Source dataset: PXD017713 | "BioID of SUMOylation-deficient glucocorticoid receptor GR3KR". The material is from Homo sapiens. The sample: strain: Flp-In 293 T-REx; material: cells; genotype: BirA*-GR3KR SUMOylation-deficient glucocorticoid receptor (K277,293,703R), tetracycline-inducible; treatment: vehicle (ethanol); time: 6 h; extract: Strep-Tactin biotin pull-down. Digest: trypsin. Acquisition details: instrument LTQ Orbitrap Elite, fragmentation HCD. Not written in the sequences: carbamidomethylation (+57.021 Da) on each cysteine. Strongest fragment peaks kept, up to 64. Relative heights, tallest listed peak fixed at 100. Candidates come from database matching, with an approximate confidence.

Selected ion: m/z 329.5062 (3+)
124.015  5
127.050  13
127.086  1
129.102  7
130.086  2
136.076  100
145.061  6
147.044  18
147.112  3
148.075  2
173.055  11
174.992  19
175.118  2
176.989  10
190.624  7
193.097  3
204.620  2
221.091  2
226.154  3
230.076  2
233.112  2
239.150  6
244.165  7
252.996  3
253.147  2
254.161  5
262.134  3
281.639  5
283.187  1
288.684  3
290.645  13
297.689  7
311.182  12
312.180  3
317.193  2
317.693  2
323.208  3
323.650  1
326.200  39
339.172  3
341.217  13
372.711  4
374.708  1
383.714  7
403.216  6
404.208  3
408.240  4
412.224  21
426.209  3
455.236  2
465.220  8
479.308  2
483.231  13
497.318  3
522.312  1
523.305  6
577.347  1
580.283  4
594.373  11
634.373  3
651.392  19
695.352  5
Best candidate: YGDGPRPPK
Conf.: 99%
Alternatives: nothing close
Modified residues: none | Chemical formula: C44H67N13O13 | Theoretical neutral mass: 985.4981 Da | Explained intensity: 63% | Protein's organism: Homo sapiens | Order taken from the database: none
Fragment annotation:
124.015  5 = unknown
127.050  13 = unknown
127.086  1 = unknown
129.102  7 = y1-18
130.086  2 = y1-17
136.076  100 = Imm-Y
145.061  6 = internal-GD-28
147.044  18 = unknown
147.112  3 = y1
148.075  2 = unknown
173.055  11 = internal-GD
174.992  19 = unknown
175.118  2 = unknown
176.989  10 = unknown
190.624  7 = unknown
193.097  3 = a2
204.620  2 = unknown
221.091  2 = b2
226.154  3 = y2-18
230.076  2 = internal-GDG
233.112  2 = unknown
239.150  6 = unknown
244.165  7 = y2
252.996  3 = unknown
253.147  2 = unknown
254.161  5 = internal-PR
262.134  3 = unknown
281.639  5 = unknown
283.187  1 = unknown
288.684  3 = unknown
290.645  13 = unknown
297.689  7 = y5^2
311.182  12 = internal-GPR
312.180  3 = unknown
317.193  2 = unknown
317.693  2 = unknown
323.208  3 = y3-18
323.650  1 = b6^2
326.200  39 = y6^2
339.172  3 = unknown
341.217  13 = y3
372.711  4 = unknown
374.708  1 = y7-18^2
383.714  7 = y7^2
403.216  6 = y8-18^2
404.208  3 = unknown
408.240  4 = unknown
412.224  21 = y8^2
426.209  3 = internal-DGPR
455.236  2 = unknown
465.220  8 = unknown
479.308  2 = y4-18
483.231  13 = unknown
497.318  3 = y4
522.312  1 = unknown
523.305  6 = unknown
577.347  1 = y5-17
580.283  4 = unknown
594.373  11 = y5
634.373  3 = unknown
651.392  19 = y6
695.352  5 = unknown